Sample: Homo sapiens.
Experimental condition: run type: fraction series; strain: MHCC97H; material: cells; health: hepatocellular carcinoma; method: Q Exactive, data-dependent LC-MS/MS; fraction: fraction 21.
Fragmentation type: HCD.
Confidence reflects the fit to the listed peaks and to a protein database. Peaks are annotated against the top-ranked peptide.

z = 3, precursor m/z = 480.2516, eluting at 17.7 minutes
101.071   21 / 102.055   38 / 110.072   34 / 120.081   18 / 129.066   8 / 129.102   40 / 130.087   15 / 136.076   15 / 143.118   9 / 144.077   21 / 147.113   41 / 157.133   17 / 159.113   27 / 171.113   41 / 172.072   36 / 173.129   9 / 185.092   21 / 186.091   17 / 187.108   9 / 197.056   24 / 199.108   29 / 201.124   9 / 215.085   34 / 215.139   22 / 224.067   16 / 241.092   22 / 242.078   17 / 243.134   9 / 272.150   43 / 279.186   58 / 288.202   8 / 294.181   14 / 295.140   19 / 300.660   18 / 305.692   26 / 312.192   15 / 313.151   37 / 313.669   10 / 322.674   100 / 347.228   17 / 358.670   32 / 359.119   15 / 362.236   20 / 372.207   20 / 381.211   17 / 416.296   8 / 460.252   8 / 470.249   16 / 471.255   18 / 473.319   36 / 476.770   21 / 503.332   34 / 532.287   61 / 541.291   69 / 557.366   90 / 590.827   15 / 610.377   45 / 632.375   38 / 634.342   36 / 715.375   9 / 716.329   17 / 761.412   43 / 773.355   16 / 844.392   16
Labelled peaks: y1 +K (147.11), y3 +LR (416.30), y4 +G (473.32), y5 +H (610.38), y5 2+ (305.69), y6 2+ +I (362.24), y8 2+ +ND (476.77), y9 2+ +E (541.29), y10 2+ +V (590.83), y11 2+ +S (634.34), b1 +[+43.0058]-Q (172.07), y1-H2O (129.10), y1-NH3 (130.09), y9-H2O 2+ (532.29), b2-H2O (241.09), b2-NH3 (242.08), a1 (144.08), int. END (359.12), immonium Q (101.07), immonium E (102.06), immonium H (110.07)
What it could be:
- [+43.0058]-QSVENDIHGLRK, 0.99
PTMs: carbamylation on the N-terminus
Elemental formula: C59H99N21O21
Error: +0.4 ppm
Matched intensity: 38%
Cleavages seen: 9 of 11
Protein match: Keratin, type I cytoskeletal 18 (KRT18, P05783)
Position in protein: 176-187
Taxon: Homo sapiens
Neutral mass: 1437.733 Da